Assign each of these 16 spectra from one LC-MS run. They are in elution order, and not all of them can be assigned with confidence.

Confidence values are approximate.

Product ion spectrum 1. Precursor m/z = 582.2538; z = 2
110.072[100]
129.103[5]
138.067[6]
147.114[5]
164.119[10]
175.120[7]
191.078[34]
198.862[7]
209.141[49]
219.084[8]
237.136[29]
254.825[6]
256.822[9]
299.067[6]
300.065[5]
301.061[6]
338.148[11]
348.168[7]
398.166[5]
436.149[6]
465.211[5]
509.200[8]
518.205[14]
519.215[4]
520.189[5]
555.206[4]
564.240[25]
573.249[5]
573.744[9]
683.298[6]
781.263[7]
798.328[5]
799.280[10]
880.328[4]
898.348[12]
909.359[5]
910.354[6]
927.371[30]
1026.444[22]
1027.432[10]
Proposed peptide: HVEDAVDNDK with a sodium ion in place of a proton (+21.982 Da) (unlocalised) (prob. 0.90)
Interpreted peaks:
110.07 → H immonium
129.10 → y(1)-H2O
147.11 → y(1)
209.14 → a(2)
237.14 → b(2)
348.17 → b(3)-H2O
398.17 → y(3)
509.20 → b(9)^2+
573.25 → prec-H2O^2+
573.74 → prec-NH3^2+
683.30 → y(6)
798.33 → y(7)
909.36 → y(8)-H2O
910.35 → y(8)-H2O isotope
927.37 → y(8)
1026.44 → y(9)

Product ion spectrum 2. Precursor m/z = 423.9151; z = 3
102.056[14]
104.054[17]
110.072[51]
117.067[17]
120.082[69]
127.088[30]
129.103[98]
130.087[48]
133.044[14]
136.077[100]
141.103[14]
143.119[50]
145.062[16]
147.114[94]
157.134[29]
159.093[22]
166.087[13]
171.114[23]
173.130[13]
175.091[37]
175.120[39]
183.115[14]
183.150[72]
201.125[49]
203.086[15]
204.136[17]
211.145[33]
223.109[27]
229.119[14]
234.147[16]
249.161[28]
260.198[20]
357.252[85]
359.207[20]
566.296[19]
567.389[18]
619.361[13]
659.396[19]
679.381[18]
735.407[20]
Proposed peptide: GSSNDKIPIPIK as its M+1 isotope (prob. 0.90)
Interpreted peaks:
117.07 → a(2)
129.10 → y(1)-H2O
130.09 → y(1)-NH3
145.06 → b(2)
147.11 → y(1)
260.20 → y(2)
357.25 → y(3)
567.39 → y(5)

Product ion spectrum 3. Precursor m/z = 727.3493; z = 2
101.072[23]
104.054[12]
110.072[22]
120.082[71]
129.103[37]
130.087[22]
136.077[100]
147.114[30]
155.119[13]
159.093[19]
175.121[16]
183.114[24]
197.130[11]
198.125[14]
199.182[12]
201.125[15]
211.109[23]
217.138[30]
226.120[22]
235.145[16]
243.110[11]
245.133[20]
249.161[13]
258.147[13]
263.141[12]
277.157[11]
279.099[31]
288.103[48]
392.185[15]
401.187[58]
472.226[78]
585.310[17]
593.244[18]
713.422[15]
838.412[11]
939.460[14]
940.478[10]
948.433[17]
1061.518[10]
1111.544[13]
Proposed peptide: YDILNQISDDEK as its M+1 isotope (prob. 0.90)
Interpreted peaks:
101.07 → Q immonium
129.10 → y(1)-H2O
130.09 → y(1)-NH3
136.08 → Y immonium
147.11 → y(1)
258.15 → y(2)-H2O
279.10 → b(2)
392.19 → b(3)
593.24 → y(5)
948.43 → y(8)
1061.52 → y(9)

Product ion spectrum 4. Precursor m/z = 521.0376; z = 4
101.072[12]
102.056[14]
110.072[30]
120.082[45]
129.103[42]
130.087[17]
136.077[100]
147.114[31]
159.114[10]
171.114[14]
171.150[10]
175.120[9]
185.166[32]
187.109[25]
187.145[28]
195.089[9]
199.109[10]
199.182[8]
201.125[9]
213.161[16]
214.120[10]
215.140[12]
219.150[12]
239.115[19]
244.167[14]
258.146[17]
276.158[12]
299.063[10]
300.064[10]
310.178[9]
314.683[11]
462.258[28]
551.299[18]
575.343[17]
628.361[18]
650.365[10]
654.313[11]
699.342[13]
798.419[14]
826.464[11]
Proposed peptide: VLSYKPHQFYEILSVEK as its M+1 isotope (prob. 0.90)
Interpreted peaks:
101.07 → Q immonium
102.06 → E immonium
110.07 → H immonium
120.08 → F immonium
129.10 → y(1)-H2O
130.09 → y(1)-NH3
136.08 → Y immonium
147.11 → y(1)
159.11 → SV-CO internal
185.17 → a(2)
187.11 → SV internal
201.13 → LS internal
213.16 → b(2)
258.15 → y(2)-H2O
276.16 → y(2)
462.26 → y(4)
575.34 → y(5)

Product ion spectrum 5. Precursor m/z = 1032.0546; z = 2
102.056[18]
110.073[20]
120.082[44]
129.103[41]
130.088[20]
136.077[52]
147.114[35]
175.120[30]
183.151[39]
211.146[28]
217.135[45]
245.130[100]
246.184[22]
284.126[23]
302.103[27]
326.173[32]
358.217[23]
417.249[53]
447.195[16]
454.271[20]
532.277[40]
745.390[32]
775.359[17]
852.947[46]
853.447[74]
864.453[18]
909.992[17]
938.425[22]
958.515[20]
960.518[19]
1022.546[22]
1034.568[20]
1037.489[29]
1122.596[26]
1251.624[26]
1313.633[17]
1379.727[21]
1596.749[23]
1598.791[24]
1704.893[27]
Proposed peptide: FPLPIDKETYINVDGNVK as its M+1 isotope (prob. 0.99)
Interpreted peaks:
102.06 → E immonium
120.08 → F immonium
129.10 → y(1)-H2O
130.09 → y(1)-NH3
136.08 → Y immonium
147.11 → y(1)
183.15 → PL-CO internal
211.15 → PL internal
217.14 → a(2)
245.13 → b(2)
246.18 → y(2)
326.17 → PID internal
358.22 → b(3)
417.25 → y(4)
454.27 → PIDK internal
532.28 → y(5)
745.39 → y(7)
852.95 → y(15)^2+
853.45 → y(15)^2+ isotope
1022.55 → prec-H2O^2+
1122.60 → y(10)
1251.62 → y(11)
1379.73 → y(12)
1704.89 → y(15)

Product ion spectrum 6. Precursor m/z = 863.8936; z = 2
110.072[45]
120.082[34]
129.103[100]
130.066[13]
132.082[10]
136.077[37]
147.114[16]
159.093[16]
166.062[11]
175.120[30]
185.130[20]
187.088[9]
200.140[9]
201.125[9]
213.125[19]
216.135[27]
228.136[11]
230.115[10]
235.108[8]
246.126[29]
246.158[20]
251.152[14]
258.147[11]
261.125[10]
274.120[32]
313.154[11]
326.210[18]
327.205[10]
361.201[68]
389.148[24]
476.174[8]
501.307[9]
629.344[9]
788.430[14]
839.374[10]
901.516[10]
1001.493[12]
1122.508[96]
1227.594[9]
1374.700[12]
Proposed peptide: SWDSKPWSFEDWR as its M+1 isotope (prob. 0.99)
Interpreted peaks:
120.08 → F immonium
159.09 → W immonium
175.12 → y(1)
246.13 → a(2)
274.12 → b(2)
361.20 → y(2)
389.15 → b(3)
839.37 → y(6)
1122.51 → y(8)

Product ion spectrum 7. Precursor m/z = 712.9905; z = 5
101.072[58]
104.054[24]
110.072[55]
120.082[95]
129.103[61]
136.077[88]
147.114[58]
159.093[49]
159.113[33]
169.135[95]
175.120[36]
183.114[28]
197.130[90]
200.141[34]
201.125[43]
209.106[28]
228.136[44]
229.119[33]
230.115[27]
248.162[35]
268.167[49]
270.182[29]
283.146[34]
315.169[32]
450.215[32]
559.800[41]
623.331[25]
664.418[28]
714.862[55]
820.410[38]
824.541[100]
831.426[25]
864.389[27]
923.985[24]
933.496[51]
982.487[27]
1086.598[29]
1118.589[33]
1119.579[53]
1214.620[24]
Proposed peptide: NSILHGGTMALQVTKPESPIVPVAPDNGAFAVVTK as its M+2 isotope (prob. 0.55)
Interpreted peaks:
101.07 → Q immonium
104.05 → M immonium
110.07 → H immonium
120.08 → F immonium
129.10 → y(1)-H2O
147.11 → y(1)
248.16 → y(2)
268.17 → PVA internal
270.18 → AVV internal
315.17 → b(3)
559.80 → y(11)^2+
923.99 → b(18)-H2O^2+
982.49 → b(10)
1118.59 → y(11)

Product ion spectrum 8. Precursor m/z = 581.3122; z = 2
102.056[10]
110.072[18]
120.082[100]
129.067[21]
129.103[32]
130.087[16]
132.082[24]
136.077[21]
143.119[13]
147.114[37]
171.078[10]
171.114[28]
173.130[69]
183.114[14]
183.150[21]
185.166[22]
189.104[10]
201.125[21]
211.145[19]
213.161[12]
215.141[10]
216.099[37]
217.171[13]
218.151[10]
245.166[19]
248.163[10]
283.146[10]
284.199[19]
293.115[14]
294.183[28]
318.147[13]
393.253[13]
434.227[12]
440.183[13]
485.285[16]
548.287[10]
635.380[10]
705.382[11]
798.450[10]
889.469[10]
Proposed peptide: TNFYEIVFK as its M+1 isotope (prob. 0.90)
Interpreted peaks:
102.06 → E immonium
120.08 → F immonium
129.10 → y(1)-H2O
130.09 → y(1)-NH3
136.08 → Y immonium
147.11 → y(1)
216.10 → b(2)
294.18 → y(2)
393.25 → y(3)
440.18 → FYE internal
635.38 → y(5)
798.45 → y(6)

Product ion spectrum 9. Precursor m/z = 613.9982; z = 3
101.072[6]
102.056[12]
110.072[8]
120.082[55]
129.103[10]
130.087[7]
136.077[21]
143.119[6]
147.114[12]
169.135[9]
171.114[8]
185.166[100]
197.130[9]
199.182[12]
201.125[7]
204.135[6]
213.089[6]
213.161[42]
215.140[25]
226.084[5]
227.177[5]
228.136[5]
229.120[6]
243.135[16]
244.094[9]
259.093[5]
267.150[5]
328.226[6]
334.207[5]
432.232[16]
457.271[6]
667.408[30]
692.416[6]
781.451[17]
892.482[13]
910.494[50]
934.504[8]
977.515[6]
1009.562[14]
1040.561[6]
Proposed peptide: LEELNSLGEHVVQLMK as its M+1 isotope (prob. 0.60)
Interpreted peaks:
101.07 → Q immonium
102.06 → E immonium
110.07 → H immonium
129.10 → y(1)-H2O
130.09 → y(1)-NH3
147.11 → y(1)
215.14 → a(2)
243.14 → b(2)
1040.56 → y(9)

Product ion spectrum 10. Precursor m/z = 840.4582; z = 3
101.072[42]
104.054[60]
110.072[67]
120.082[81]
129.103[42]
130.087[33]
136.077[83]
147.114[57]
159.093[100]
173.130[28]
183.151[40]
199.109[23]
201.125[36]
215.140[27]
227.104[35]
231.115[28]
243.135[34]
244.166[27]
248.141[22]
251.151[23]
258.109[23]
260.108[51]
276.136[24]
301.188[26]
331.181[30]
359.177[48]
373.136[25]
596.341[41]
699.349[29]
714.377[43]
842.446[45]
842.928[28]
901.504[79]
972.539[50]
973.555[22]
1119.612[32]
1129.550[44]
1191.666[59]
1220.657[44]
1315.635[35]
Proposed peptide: LHGYEVTQTSPIPEFSLTAVSLK as its M+2 isotope (prob. 0.60)
Interpreted peaks:
101.07 → Q immonium
110.07 → H immonium
120.08 → F immonium
129.10 → y(1)-H2O
130.09 → y(1)-NH3
136.08 → Y immonium
147.11 → y(1)
215.14 → y(4)-NH3^2+
251.15 → b(2)
596.34 → y(11)^2+
699.35 → b(6)
1191.67 → y(11)

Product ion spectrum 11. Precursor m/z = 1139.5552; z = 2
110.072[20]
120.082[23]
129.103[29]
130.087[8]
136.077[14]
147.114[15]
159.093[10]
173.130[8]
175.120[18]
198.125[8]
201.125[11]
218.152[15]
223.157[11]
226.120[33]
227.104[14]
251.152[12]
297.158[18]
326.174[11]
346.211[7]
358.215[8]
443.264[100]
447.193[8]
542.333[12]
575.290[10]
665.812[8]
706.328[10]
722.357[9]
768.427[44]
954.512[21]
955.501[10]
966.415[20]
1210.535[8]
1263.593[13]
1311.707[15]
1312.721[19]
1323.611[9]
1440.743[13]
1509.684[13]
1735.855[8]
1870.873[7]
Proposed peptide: KMTVDMMEPFIWPEVPQAK as its M+1 isotope (prob. 0.90)
Interpreted peaks:
120.08 → F immonium
129.10 → y(1)-H2O
130.09 → y(1)-NH3
147.11 → y(1)
159.09 → W immonium
198.13 → PQ-CO internal
201.13 → y(2)-NH3
218.15 → y(2)
226.12 → PQ internal
227.10 → EP internal
297.16 → PQA internal
326.17 → PEV internal
346.21 → y(3)
358.22 → PFI internal
443.26 → y(4)
447.19 → MTVD internal
542.33 → y(5)
575.29 → b(5)
706.33 → b(6)
768.43 → y(7)
954.51 → y(8)
966.42 → b(8)
1210.54 → b(10)
1311.71 → y(11)
1312.72 → y(11) isotope
1323.61 → b(11)
1440.74 → y(12)
1509.68 → b(12)

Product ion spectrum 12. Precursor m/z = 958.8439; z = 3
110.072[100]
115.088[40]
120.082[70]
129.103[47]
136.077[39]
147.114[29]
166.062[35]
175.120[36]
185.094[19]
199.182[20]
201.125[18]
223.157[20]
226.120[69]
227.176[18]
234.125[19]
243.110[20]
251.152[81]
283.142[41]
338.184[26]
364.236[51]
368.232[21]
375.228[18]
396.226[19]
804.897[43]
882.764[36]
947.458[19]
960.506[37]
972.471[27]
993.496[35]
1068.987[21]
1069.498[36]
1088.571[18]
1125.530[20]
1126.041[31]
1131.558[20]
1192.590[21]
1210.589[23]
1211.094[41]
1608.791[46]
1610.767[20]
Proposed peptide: IHLVYANVTESDILLKEELDNFAAR as its M+1 isotope (prob. 0.55)
Interpreted peaks:
110.07 → H immonium
120.08 → F immonium
136.08 → Y immonium
175.12 → y(1)
223.16 → a(2)
251.15 → b(2)
364.24 → b(3)
1192.59 → y(10)
1210.59 → b(11)-NH3

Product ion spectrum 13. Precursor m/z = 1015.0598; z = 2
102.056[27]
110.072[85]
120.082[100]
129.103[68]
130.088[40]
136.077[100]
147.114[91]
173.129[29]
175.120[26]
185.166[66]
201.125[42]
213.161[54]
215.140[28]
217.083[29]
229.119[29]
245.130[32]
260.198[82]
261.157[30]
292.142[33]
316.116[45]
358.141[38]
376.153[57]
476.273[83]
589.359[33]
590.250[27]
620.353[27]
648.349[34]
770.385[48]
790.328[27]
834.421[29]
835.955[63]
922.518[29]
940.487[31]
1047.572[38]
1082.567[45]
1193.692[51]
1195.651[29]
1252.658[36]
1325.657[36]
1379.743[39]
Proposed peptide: VIGSPGHWGTIGYIISEIK as its M+2 isotope (prob. 0.99)
Interpreted peaks:
102.06 → E immonium
110.07 → H immonium
129.10 → y(1)-H2O
130.09 → y(1)-NH3
136.08 → Y immonium
147.11 → y(1)
173.13 → IS-CO internal
185.17 → a(2)
201.13 → IS internal
213.16 → b(2)
215.14 → TI internal
217.08 → SE internal
260.20 → y(2)
292.14 → PGH internal
476.27 → y(4)
589.36 → y(5)
620.35 → a(7)
648.35 → b(7)
834.42 → b(8)
835.96 → y(15)^2+
922.52 → y(8)
1193.69 → y(11)
1325.66 → b(13)
1379.74 → y(12)

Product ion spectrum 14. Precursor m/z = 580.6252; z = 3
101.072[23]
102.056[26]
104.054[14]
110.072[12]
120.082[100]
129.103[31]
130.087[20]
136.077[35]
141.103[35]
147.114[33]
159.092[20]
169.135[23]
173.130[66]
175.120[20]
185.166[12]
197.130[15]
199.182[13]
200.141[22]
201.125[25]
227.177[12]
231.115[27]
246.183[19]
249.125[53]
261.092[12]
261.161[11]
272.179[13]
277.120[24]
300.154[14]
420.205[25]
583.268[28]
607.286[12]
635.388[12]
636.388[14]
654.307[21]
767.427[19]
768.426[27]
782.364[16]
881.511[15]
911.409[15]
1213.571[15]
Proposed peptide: SLIGLNEFDESSNSVK as its M+1 isotope (prob. 0.20); alternatively LWNLPVIFAC(cam)ENNK plus a sodium ion in place of a proton (+21.982 Da), site not determined (prob. 0.15)
Interpreted peaks under the best match:
102.06 → E immonium
120.08 → F immonium
129.10 → y(1)-H2O
130.09 → y(1)-NH3
147.11 → y(1)
173.13 → a(2)
201.13 → b(2)
246.18 → y(2)

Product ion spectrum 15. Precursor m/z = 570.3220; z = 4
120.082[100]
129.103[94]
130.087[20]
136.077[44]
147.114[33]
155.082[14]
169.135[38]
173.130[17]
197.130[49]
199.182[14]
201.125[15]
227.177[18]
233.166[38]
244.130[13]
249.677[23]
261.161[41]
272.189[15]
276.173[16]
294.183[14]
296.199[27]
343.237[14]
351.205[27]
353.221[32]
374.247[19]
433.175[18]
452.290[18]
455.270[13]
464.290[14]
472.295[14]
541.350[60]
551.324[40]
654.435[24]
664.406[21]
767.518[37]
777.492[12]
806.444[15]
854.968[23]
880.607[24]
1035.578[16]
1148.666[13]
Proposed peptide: no peptide assigned

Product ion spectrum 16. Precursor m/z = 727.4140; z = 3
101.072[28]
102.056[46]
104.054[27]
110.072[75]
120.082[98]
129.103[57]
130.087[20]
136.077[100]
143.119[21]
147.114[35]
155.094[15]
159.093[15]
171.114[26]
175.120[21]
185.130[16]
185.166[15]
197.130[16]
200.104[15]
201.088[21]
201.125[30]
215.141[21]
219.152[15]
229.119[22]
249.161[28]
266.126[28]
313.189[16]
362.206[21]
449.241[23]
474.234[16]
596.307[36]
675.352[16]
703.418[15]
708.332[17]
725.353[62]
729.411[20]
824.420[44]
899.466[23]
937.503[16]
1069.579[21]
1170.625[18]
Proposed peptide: HQLVDDKEIALTIAQLLMK as its M+1 isotope (prob. 0.55)
Interpreted peaks:
101.07 → Q immonium
102.06 → E immonium
104.05 → M immonium
110.07 → H immonium
129.10 → y(1)-H2O
130.09 → y(1)-NH3
147.11 → y(1)
266.13 → b(2)
474.23 → b(8)-H2O^2+
703.42 → y(6)
708.33 → b(6)

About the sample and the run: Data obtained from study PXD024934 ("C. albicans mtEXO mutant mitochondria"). Sample origin: Candida albicans. The sample: material: isolated mitochondria; extract: FASP trypsin digest. The protease used was trypsin. Peptides were fragmented with HCD and the spectra were recorded on LTQ Orbitrap Elite.